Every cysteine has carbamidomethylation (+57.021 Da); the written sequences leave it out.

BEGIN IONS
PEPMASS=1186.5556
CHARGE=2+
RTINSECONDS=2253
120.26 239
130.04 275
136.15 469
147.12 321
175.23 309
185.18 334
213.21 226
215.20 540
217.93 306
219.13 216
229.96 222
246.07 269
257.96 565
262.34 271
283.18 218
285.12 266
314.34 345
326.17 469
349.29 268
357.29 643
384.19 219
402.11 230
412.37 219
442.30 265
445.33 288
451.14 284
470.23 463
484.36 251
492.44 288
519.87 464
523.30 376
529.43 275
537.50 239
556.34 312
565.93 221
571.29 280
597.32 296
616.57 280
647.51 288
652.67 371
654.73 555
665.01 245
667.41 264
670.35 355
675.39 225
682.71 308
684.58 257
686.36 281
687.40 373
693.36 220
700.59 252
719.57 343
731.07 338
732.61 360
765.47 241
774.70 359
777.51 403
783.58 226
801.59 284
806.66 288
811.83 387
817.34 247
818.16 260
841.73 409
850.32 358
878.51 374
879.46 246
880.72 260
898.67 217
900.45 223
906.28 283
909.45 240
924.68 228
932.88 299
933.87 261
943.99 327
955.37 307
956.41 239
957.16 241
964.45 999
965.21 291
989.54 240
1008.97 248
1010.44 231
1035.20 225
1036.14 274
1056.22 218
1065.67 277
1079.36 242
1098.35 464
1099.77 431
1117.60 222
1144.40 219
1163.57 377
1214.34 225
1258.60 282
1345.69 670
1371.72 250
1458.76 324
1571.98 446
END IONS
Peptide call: LTETPCVLLSDSTEM(ox)TTQMAK (prob. 95%)
Modified residues: oxidation on M15
Theoretical neutral mass: 2371.0957 Da
Precursor error: +0.4 ppm
Share of listed intensity explained: 19%
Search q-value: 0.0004
Source protein: Chaperone protein HtpG (htpG, P57555)
Precursor neutral mass: 2371.097 Da
Annotated peaks: 147.12 y1 | 349.29 y3 | 955.37 y8 | 1258.60 y11 | 1345.69 y12 | 1458.76 y13 | 1571.98 y14 | 964.45 y17^2 | 215.20 b2 | 445.33 b4 | 801.59 b7 | 326.17 b3-18 | 684.58 b6-18 | 783.58 b7-18 | 956.41 y8 M+1

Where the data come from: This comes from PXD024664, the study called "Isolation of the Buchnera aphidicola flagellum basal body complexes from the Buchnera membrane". This sample is of Buchnera aphidicola str. APS (Acyrthosiphon pisum) origin. Conditions of this sample: strain: APS (symbiont of Acyrthosiphon pisum); material: Buchnera cells isolated from pea aphids; host: Acyrthosiphon pisum line LSR1, 4th instar. Enzymatic digestion was performed using trypsin. The instrument was Orbitrap Fusion. Fragment masses are of low resolution, good to about 0.5 m/z.